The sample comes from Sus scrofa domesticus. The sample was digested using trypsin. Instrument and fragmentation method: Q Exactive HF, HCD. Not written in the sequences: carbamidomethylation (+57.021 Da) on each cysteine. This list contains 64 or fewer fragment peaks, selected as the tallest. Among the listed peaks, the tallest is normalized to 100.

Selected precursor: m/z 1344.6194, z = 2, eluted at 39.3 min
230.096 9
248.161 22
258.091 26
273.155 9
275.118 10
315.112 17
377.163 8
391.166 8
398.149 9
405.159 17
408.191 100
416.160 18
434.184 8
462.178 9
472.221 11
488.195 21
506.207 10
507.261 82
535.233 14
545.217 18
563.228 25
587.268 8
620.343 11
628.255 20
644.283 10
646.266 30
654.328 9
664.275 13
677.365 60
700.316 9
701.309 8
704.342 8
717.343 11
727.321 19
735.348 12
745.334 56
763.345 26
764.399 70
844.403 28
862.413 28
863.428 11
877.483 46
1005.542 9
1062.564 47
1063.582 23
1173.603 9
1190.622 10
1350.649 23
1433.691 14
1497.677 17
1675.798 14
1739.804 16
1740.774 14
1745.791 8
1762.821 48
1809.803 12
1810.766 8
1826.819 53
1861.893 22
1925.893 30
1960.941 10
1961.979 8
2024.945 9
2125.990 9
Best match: TGPCFTVVSNQM(ox)CQGQLSGIVCTK
P(correct): 0.99
PTMs: oxidation on M12 | Molecular formula: C110H182N32O38S4 | Monoisotopic mass: 2687.2176 Da | Precursor mass error: +2.5 ppm | Observed mass: 2687.224 Da | Stretches of unproven order: T1-C4, N10-Q11, T23-K24
What each peak is:
  248.161 y2
  408.191 y3
  507.261 y4
  620.343 y5
  677.365 y6
  764.399 y7
  877.483 y8
  1005.542 y9
  1062.564 y10
  1190.622 y11
  1350.649 y12
  1497.677 y13
  1739.804 y15
  1826.819 y16
  1925.893 y17
  2024.945 y18
  2125.990 y19
  416.160 b4
  563.228 b5
  664.275 b6
  763.345 b7
  862.413 b8
  391.166 y3-17
  1173.603 y11-17
  1433.691 y13-64
  1675.798 y15-64
  1762.821 y16-64
  1809.803 y16-17
  1861.893 y17-64
  398.149 b4-18
  545.217 b5-18
  646.266 b6-18
  745.334 b7-18
  844.403 b8-18
  535.233 a5
  735.348 a7
  230.096 PC-28 internal
  258.091 PC internal
  315.112 GPC internal
  405.159 PCF internal
  462.178 GPCF internal
  506.207 PCFT internal
  704.342 PCFTVV internal